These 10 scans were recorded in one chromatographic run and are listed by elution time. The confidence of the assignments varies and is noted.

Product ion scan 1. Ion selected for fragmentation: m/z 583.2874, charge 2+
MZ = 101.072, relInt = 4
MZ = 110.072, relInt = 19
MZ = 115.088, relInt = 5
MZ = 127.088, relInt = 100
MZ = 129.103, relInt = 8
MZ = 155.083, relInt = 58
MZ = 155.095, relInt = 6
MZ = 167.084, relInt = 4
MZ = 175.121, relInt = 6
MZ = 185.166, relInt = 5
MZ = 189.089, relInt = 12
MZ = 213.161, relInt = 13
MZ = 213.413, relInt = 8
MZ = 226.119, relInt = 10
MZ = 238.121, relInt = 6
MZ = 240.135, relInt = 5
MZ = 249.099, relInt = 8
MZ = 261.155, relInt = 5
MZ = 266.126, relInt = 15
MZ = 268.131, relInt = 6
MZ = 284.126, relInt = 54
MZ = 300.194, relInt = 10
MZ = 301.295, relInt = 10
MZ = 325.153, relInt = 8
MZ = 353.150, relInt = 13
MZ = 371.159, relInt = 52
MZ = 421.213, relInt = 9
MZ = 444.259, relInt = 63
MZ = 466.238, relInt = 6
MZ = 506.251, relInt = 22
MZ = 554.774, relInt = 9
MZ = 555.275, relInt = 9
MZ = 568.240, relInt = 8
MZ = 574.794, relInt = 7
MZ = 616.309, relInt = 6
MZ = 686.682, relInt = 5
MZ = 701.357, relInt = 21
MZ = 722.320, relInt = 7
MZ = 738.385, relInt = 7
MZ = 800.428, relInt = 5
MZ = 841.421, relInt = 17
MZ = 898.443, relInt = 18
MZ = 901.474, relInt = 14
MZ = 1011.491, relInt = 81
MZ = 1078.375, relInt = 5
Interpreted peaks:
ion	m/z
y1 +R	175.121
y4 +P[Oxidation]GV	444.259
y6 +GD	616.309
y8 +PQ	841.421
y8++	421.213
y9 +G	898.443
y10 +P[Oxidation]	1011.491
y10++	506.251
y11++ +P	554.774
b2 +GP	155.083
b3 +P[Oxidation]	268.131
b4 +G	325.153
b8	722.320
a2	127.088
a3	240.135
PQ internal	226.119
P[Oxidation]GPQGD internal	568.240
Imm-Q	101.072
y11++ iso1	555.275
Best match: GPP[Oxidation]GPQGDP[Oxidation]GVR
Conf.: 75%

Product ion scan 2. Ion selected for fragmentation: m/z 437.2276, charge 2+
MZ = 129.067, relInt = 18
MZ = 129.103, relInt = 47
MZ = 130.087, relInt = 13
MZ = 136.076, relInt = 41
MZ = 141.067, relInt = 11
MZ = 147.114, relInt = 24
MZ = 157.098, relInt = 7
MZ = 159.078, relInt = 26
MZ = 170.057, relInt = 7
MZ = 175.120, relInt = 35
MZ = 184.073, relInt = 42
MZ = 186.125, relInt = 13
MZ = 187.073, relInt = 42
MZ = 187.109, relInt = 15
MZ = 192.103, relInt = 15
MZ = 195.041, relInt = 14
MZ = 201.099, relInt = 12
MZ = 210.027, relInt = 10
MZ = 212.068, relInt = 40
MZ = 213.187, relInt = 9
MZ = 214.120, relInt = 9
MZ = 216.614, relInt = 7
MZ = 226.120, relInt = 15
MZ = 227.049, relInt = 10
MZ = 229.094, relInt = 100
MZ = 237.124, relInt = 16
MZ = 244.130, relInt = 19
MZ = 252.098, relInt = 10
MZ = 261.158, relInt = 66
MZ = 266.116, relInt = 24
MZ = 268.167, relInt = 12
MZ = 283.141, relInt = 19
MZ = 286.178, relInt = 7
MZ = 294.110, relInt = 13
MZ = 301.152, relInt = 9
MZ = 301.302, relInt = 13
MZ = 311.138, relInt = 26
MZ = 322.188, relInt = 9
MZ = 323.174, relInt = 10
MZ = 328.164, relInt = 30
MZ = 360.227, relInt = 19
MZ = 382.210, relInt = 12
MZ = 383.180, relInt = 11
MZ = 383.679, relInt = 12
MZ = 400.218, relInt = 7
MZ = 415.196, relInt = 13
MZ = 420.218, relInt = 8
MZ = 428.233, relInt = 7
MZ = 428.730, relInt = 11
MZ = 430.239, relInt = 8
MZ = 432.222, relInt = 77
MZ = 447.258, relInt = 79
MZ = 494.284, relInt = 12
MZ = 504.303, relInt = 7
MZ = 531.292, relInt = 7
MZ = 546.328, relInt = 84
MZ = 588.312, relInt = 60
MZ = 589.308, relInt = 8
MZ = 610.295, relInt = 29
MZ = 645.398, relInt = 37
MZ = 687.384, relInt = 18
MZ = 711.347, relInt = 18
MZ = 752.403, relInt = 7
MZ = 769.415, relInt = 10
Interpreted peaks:
ion	m/z
y1 +R	175.120
y4 +P[Oxidation]GS	432.222
y4++	216.614
y5 +V	531.292
y6 +G	588.312
y7 +V	687.384
b2 +GE	187.073
y4-NH3	415.196
a2	159.078
Best match: GEVGVP[Oxidation]GSR
Conf.: 70%

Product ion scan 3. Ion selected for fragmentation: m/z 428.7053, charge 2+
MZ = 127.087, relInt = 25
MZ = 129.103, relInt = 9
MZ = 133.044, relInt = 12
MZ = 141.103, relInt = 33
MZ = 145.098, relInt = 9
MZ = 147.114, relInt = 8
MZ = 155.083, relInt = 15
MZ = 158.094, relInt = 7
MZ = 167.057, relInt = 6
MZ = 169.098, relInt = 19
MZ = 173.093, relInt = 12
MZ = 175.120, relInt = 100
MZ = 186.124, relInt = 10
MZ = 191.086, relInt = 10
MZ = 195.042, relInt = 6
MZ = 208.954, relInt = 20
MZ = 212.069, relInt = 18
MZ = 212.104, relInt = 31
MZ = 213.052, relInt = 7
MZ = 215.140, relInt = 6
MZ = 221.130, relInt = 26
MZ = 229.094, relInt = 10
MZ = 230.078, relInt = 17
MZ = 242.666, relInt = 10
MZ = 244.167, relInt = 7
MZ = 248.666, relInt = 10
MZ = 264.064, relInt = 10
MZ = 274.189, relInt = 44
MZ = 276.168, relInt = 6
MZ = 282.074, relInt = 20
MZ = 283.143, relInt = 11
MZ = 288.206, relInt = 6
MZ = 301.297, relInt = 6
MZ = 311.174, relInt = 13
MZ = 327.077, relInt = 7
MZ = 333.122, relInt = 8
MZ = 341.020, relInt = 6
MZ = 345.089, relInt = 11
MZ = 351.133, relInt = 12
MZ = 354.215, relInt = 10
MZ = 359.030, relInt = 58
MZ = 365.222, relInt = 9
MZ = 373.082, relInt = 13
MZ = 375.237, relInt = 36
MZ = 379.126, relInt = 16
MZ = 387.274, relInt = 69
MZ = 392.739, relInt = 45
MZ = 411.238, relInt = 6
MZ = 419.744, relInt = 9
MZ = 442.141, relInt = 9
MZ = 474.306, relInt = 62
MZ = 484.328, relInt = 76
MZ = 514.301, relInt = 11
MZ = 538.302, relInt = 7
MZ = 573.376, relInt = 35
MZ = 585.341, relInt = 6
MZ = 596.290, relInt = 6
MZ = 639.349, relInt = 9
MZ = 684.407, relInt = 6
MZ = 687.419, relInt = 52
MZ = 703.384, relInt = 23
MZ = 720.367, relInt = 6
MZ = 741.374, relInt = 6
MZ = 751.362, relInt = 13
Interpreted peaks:
ion	m/z
y1 +R	175.120
y2 +V	274.189
y3 +L	387.274
y4 +P	484.328
y4++	242.666
y6 +N[Ammonia-loss]C[Carbamidomethyl]	741.374
b2 +DN[Ammonia-loss]	213.052
b3 +C[Carbamidomethyl]	373.082
y1-NH3	158.094
b2-H2O	195.042
a3	345.089
Imm-C(cam)	133.044
Best match: DN[Ammonia-loss]C[Carbamidomethyl]PLVR
Conf.: 75%

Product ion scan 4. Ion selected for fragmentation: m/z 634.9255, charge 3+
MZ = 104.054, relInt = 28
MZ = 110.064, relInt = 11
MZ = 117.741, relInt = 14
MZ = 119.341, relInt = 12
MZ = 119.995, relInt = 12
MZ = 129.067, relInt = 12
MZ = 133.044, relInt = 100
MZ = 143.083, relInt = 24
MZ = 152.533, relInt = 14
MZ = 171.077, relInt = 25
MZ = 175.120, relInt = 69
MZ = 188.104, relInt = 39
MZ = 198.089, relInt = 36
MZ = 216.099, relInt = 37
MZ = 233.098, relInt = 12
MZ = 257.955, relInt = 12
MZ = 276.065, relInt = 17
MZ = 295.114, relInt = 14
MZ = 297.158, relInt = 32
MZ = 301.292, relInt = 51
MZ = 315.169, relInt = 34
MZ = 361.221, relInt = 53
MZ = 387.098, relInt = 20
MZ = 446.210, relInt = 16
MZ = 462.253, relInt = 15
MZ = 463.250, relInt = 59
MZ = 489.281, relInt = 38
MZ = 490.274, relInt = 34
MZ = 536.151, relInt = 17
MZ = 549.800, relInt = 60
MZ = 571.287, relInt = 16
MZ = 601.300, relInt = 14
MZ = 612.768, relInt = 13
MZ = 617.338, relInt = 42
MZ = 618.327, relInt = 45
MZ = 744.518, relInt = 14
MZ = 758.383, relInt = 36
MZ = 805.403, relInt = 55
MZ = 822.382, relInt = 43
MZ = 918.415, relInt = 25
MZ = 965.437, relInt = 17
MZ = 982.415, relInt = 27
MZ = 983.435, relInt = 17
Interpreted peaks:
ion	m/z
y1 +R	175.120
y3 +SV	361.221
y4 +Q	489.281
y5 +Q[Deamidated]	618.327
y7 +GM[Oxidation]	822.382
y8 +C[Carbamidomethyl]	982.415
b2 +NT	216.099
b3 +V	315.169
b4 +M	446.210
y5-NH3	601.300
y7-CH4SO	758.383
y8-CH4SO	918.415
b2-H2O	198.089
b3-H2O	297.158
a2	188.104
MEC[Carbamidomethyl]D internal	536.151
Imm-M	104.054
Imm-C(cam)	133.044
Best match: NTVMEC[Carbamidomethyl]DAC[Carbamidomethyl]GM[Oxidation]Q[Deamidated]QSVR
Conf.: 75%
Runners-up: NTVMEC[Carbamidomethyl]DAC[Carbamidomethyl]GM[Oxidation]QQ[Deamidated]SVR (prob. 20%)
Positional isomers that this scan does not fully resolve.
Organism: Homo sapiens

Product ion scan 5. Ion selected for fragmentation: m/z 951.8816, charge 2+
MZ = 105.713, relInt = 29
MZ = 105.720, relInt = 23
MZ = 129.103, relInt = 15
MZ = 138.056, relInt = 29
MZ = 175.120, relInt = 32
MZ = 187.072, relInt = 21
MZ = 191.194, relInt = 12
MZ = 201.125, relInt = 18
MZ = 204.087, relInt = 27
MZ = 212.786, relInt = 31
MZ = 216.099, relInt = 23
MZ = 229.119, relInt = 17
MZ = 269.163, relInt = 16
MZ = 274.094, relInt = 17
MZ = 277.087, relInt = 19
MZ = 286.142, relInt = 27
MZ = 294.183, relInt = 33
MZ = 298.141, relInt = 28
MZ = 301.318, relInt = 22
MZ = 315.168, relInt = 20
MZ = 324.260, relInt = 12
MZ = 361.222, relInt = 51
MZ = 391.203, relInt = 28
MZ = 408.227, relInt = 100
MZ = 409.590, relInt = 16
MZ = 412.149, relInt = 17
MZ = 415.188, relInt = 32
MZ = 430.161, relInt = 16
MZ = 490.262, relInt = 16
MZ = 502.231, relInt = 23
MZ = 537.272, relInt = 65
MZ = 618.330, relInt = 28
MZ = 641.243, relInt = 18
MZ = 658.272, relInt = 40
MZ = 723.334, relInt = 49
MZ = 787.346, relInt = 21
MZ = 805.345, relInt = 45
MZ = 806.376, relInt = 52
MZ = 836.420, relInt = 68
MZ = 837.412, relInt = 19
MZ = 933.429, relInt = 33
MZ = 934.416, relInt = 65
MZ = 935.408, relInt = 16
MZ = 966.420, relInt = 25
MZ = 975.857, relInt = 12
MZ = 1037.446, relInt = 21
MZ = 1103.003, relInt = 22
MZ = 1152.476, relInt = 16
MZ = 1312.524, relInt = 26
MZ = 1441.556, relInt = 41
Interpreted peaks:
ion	m/z
y1 +R	175.120
y3 +SV	361.222
y4 +Q[Deamidated]	490.262
y5 +Q	618.330
y7 +GM	806.376
y8 +C[Carbamidomethyl]	966.420
y9 +A	1037.446
y10 +D	1152.476
y11 +C[Carbamidomethyl]	1312.524
y12 +E	1441.556
b2 +NT	216.099
b3 +V	315.168
b3-NH3	298.141
Best match: NTVM[Oxidation]EC[Carbamidomethyl]DAC[Carbamidomethyl]GMQQ[Deamidated]SVR
Conf.: 95%
Organism: Homo sapiens | Stretches of unproven order: N1-T2, G10-M11, S14-V15

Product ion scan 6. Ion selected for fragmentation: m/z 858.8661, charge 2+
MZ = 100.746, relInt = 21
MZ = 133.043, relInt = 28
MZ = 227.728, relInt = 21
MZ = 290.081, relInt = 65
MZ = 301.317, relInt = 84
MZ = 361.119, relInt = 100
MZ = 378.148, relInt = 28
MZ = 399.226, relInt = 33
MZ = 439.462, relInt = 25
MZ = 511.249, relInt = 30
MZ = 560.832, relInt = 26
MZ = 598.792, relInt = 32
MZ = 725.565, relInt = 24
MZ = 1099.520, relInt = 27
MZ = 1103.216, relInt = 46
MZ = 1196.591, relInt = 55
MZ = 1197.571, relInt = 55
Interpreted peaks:
ion	m/z
y11	1099.520
y12++ +P	598.792
b2 +C[Carbamidomethyl]E	290.081
b3 +A	361.119
a1	133.043
Best match: C[Carbamidomethyl]EAC[Carbamidomethyl]PPGYSGPTHQGV
Conf.: 90%
Organism: Homo sapiens | Stretches of unproven order: C1-E2, P6-V16

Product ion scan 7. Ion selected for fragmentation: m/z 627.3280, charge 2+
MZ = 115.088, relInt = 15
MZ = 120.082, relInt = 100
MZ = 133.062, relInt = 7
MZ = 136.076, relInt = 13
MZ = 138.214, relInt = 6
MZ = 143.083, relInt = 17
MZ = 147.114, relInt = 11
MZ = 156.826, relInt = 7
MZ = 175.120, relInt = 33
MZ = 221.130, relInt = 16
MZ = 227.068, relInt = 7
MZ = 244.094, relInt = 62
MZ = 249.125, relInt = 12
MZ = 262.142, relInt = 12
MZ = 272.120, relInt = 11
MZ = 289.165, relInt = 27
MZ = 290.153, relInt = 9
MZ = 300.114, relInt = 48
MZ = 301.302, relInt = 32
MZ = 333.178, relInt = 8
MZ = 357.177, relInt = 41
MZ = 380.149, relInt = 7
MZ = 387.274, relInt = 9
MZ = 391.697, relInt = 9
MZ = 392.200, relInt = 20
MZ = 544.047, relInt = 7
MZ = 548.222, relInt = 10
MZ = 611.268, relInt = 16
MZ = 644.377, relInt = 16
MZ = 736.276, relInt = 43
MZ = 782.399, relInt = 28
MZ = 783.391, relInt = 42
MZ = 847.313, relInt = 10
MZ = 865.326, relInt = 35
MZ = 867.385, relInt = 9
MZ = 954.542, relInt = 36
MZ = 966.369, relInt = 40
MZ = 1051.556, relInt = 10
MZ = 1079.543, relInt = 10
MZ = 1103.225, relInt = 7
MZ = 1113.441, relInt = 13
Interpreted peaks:
ion	m/z
y1 +R	175.120
y3 +IV	387.274
y5 +QE	644.377
y8 +PVN	954.542
b2 +C[Pyro-carbamidomethyl]R	300.114
b7	867.385
b9 +IV	1079.543
a2	272.120
Best match: C[Pyro-carbamidomethyl]RPVNQEIVR
Conf.: 40%

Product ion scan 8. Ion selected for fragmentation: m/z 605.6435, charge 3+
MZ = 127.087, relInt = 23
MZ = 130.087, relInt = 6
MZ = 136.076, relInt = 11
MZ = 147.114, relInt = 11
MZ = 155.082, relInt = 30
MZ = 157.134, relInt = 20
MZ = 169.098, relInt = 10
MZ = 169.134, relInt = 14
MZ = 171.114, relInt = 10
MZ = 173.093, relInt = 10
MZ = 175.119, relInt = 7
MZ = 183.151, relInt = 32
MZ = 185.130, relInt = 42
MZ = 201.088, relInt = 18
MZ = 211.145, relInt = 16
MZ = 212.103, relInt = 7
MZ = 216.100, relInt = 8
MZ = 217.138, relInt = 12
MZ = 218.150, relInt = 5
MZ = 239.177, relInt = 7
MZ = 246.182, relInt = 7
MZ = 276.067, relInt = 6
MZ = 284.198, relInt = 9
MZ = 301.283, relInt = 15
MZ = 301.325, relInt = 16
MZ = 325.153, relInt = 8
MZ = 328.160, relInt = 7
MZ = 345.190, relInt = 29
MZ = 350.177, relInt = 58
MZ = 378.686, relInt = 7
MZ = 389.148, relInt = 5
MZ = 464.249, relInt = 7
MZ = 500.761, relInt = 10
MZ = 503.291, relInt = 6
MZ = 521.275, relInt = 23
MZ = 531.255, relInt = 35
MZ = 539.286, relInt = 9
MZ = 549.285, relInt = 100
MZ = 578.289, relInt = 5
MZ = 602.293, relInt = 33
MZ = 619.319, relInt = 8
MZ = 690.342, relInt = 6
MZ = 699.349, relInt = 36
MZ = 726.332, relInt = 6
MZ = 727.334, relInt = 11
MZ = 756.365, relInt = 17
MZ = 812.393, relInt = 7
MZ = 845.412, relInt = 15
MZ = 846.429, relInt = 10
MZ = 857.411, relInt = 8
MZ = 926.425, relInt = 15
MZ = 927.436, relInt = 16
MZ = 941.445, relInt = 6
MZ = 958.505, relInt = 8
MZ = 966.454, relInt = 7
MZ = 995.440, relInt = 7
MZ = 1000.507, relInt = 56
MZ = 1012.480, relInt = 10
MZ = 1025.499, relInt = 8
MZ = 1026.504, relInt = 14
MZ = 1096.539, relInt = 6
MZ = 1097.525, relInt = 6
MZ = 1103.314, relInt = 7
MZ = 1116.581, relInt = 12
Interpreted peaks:
ion	m/z
y1 +R	175.119
y3 +P[Oxidation]G	345.190
y5 +GE	531.255
y6 +A	602.293
y7 +P	699.349
y7++	350.177
y8 +G	756.365
y8++	378.686
y9 +T	857.411
y13++	619.319
b2 +GP	155.082
b4 +P[Oxidation]G	325.153
b6 +PV	521.275
b7 +G	578.289
b10 +PP[Oxidation]G	845.412
b11 +L	958.505
b13 +TG	1116.581
y3-NH3	328.160
a2	127.087
PP[Oxidation]GLTG internal	539.286
Best match: GPP[Oxidation]GPVGPP[Oxidation]GLTGPAGEP[Oxidation]GR
Conf.: 70%

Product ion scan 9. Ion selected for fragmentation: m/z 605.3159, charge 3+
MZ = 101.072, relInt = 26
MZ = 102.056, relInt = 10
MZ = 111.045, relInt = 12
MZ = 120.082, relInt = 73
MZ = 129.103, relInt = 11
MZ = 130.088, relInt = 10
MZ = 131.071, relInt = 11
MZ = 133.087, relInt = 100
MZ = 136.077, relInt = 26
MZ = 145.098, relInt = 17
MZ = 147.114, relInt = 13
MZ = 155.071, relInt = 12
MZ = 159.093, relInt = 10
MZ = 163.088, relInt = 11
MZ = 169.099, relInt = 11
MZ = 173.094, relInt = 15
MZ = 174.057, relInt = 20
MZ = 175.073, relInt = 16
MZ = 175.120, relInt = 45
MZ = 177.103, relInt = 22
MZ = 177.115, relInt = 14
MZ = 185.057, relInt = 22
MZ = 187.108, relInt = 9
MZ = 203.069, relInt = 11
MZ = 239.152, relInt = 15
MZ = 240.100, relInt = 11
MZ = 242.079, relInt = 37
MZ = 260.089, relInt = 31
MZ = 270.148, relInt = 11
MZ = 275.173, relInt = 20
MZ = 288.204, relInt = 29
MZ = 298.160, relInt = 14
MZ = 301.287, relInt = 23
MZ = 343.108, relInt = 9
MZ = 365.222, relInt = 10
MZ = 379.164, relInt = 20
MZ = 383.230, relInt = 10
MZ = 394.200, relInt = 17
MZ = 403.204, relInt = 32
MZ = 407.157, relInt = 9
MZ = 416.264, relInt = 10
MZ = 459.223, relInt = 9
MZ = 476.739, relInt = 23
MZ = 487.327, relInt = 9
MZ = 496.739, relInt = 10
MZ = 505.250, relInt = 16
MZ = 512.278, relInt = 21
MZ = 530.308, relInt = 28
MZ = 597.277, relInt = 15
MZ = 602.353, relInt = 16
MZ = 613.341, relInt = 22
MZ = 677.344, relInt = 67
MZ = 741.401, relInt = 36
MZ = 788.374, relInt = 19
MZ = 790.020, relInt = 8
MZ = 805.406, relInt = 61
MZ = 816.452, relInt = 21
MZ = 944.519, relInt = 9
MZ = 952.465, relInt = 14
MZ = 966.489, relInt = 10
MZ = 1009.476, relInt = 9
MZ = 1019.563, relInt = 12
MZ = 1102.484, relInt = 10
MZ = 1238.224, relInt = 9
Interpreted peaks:
ion	m/z
y1 +K	147.114
y2 +Q	275.173
y4 +LV	487.327
y5 +D	602.353
y7 +DV	816.452
y8 +Q	944.519
b2 +PA	169.099
b3 +T	270.148
b4 +L	383.230
b5 +E	512.278
y1-H2O	129.103
y1-NH3	130.088
b4-H2O	365.222
Imm-Q	101.072
Imm-E	102.056
Best match: PATLETQEQDVDLVQK
Conf.: 90%
Organism: Homo sapiens | Stretches of unproven order: P1-A2, T6-E8, D10-V11, L13-V14

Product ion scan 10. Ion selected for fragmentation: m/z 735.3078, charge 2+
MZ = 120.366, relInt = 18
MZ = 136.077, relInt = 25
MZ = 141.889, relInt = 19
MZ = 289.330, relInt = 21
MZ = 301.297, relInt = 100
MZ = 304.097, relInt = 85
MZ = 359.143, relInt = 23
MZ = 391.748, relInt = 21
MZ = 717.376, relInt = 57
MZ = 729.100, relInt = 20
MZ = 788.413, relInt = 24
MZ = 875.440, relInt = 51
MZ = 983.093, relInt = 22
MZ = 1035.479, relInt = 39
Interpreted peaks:
ion	m/z
y6	717.376
y7 +A	788.413
y8 +S	875.440
y9 +C[Carbamidomethyl]	1035.479
b3 +GMD	304.097
Best match: GMDMC[Carbamidomethyl]SAGWLADR
Conf.: 90%
Organism: Homo sapiens | Stretches of unproven order: G1-D3, G8-R13

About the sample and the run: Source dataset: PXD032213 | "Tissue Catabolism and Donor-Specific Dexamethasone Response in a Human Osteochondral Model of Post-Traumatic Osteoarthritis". The biological material was derived from Homo sapiens. Sample details: material: explant culture medium; clinical group: normal (Collins grade 0-1); treatment: mechanical injury + TNF-alpha/IL-6/sIL-6R; dose: 60% strain impact; 25 ng/mL TNF-alpha + 50 ng/mL IL-6 + 250 ng/mL sIL-6R; time: pooled medium days 3-21; medium: low-glucose phenol red-free DMEM. Digestion of the proteins employed trypsin. MS/MS on Q Exactive HF-X, fragmentation by HCD.